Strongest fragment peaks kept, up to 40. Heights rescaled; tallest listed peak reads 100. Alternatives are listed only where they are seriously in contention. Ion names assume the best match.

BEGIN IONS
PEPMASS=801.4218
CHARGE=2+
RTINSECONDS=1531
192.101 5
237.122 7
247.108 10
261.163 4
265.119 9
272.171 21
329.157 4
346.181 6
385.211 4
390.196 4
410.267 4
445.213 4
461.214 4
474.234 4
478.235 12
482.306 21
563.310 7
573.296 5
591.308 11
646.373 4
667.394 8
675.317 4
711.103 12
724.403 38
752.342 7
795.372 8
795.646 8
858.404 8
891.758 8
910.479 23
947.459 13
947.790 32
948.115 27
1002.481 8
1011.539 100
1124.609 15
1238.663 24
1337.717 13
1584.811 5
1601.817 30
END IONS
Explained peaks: 272.171 is y2 | 482.306 is y4 | 667.394 is y6 | 724.403 is y7 | 910.479 is y8 | 1011.539 is y9 | 1124.609 is y10 | 1238.663 is y11 | 1337.717 is y12 | 265.119 is b2 | 478.235 is b4 | 591.308 is b5 | 247.108 is b2-H2O | 346.181 is b3-H2O | 573.296 is b5-H2O | 237.122 is a2
Rank 1: YTVNITWGGQPIPR [99%]
PTMs: none; Elemental formula: C74H112N20O20; Monoisotopic mass: 1600.8362 Da; Bonds covered: 9 of 13; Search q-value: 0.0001; From protein: Calponin-homology (CH) domain-containing protein (LOC127353275, A0A8C4I7K5); Residues: 581-594; Organism: Dicentrarchus labrax; Precursor neutral mass: 1600.829 Da; Order not fixed by the main ion series: Y1-T2, G9-Q10, P11-I12, P13-R14

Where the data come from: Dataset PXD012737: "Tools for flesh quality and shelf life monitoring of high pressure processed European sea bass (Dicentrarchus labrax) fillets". Organism of origin: Dicentrarchus labrax. The study tests how high pressure processing (600 MPa, 25 °C, 5 min) affects the quality and shelf life of European sea bass fillets stored at 2 °C, compared with unprocessed control fillets. Label-free SWATH-MS proteomics was run on pooled myofibrillar and sarcoplasmic protein extracts from control and processed fillets after short-term and long-term storage. Sample conditions: run type: pooled QC. Enzyme: trypsin. Measured on TripleTOF 5600.